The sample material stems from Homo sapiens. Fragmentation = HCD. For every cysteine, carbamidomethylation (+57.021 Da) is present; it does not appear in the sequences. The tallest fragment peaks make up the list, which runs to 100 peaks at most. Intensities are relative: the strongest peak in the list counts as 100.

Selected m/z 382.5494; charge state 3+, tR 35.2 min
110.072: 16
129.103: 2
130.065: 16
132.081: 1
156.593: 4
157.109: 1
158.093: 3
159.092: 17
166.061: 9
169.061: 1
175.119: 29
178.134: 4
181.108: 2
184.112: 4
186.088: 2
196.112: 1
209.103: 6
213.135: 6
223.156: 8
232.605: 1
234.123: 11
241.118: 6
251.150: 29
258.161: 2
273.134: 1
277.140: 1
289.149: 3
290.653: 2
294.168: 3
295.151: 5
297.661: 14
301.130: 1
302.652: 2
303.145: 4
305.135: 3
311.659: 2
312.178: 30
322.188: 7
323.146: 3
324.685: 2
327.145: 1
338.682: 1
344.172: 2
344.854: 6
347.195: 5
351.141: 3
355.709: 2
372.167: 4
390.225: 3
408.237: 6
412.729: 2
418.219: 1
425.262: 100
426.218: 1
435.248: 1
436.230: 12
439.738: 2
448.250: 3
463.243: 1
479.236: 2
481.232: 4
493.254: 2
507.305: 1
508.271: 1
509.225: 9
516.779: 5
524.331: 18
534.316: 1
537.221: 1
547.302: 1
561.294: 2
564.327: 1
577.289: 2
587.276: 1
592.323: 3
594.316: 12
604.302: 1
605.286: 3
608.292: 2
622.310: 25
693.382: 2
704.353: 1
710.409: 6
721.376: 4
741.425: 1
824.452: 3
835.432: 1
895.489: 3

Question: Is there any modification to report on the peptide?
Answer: No.

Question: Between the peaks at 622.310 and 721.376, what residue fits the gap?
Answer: Observed 99.066, residue mass 99.068, matched to valine (V).

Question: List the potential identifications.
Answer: LHANWVLHR (confident, 99%)

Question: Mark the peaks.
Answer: 110.072 immonium H; 156.593 y2^2; 157.109 y1-H2O; 158.093 y1-NH3; 159.092 immonium W; 175.119 y1; 181.108 int. HA-CO; 186.088 int. AN; 209.103 int. HA; 213.135 y3^2; 223.156 a2; 251.150 b2; 273.134 int. NW-CO; 294.168 y2-H2O; 295.151 y2-NH3; 301.130 int. NW; 302.652 b5-H2O^2; 303.145 b5-NH3^2; 311.659 b5^2; 312.178 y2; 322.188 b3; 323.146 int. HAN; 344.854 y8^3; 347.195 y5-NH3^2; 355.709 y5^2; 372.167 int. ANW; 408.237 y3-NH3; 412.729 y6^2; 418.219 b4-H2O; 425.262 y3; 436.230 b4; 439.738 y7-NH3^2; 448.250 y7^2; 507.305 y4-NH3; 509.225 int. HANW; 516.779 y8^2; 524.331 y4; 594.316 a5; 604.302 b5-H2O; 605.286 b5-NH3; 622.310 b5; 693.382 y5-NH3; 704.353 b6-NH3; 710.409 y5; 721.376 b6; 824.452 y6; 895.489 y7